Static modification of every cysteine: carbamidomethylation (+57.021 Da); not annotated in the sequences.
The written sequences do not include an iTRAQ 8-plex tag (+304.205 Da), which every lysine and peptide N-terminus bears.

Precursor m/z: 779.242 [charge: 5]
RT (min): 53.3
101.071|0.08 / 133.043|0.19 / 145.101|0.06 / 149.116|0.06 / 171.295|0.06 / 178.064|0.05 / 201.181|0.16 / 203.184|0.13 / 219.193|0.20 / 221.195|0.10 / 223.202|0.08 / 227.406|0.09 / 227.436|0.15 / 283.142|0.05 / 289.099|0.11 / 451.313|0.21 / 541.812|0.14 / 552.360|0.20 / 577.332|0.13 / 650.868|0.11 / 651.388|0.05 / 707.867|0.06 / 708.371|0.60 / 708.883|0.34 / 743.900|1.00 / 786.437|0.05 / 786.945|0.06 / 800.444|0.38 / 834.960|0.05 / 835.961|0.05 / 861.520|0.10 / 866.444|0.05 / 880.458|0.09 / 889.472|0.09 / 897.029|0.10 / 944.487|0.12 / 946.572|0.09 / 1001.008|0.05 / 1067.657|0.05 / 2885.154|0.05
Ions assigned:
- y1, 451.313
- y2, 552.360
- y11 2+, 861.520
- y12 2+, 897.029
- y13 2+, 946.572
- b4 2+, 541.812
- b5 2+, 577.332
- b6 2+, 650.868
- b7 2+, 708.371
- b8 2+, 743.900
- b9 2+, 800.444
- b10 2+, 880.458
- b11 2+, 944.487
- b12 2+, 1001.008
- immonium Q, 101.071
- immonium C(cam), 133.043
Ranked matches:
- SKEEAFDAICQLVAGKEPANIGVTK: 0.99
Mods: only the fixed ones; Formula: C144[13C]28H287N43[15N]4O51S; Calculated mass: 3891.1851 Da; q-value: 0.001; Source protein: Tubulin polymerization-promoting protein family member 3 (TPPP3, A0A452FI38); Protein positions: 91-115; Observed mass: 3891.174 Da

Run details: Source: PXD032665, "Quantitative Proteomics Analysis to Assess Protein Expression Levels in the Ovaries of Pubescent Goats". The sample was obtained from Capra hircus. Sample conditions: strain: Anhui white goat; material: ovary; itraq mix: prepubertal and pubertal ovaries. For digestion, trypsin was used. Analysis was carried out on Q Exactive HF.